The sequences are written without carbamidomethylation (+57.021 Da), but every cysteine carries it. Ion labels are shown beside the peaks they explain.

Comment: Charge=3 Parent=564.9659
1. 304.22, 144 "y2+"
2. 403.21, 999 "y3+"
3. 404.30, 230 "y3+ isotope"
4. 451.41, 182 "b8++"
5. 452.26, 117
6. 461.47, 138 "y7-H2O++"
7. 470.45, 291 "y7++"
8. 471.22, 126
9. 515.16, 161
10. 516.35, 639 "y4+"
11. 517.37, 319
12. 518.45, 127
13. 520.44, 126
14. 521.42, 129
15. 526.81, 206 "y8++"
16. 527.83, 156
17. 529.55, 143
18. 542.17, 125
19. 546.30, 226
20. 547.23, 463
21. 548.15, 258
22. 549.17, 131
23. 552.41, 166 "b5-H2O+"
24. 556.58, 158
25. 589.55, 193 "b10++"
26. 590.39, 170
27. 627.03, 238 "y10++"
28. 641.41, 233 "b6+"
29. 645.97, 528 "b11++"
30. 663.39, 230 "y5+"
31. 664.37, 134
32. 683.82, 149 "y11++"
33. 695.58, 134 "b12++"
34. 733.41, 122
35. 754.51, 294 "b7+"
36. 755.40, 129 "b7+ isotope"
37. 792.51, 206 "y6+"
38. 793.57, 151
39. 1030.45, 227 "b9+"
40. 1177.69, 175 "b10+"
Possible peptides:
- LDVLEALM(ox)EFIVER | confident, 99%
Molecular formula: C76H125N17O24S; Calculated mass: 1691.8804 Da; Precursor mass error: -2.7 ppm; Matched intensity: 63%; Neutral mass: 1691.876 Da

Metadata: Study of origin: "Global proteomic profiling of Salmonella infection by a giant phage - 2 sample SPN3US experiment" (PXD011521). Digestion enzyme: trypsin. Acquisition was done on LTQ Orbitrap Velos. Fragment m/z values are accurate only to about 0.5.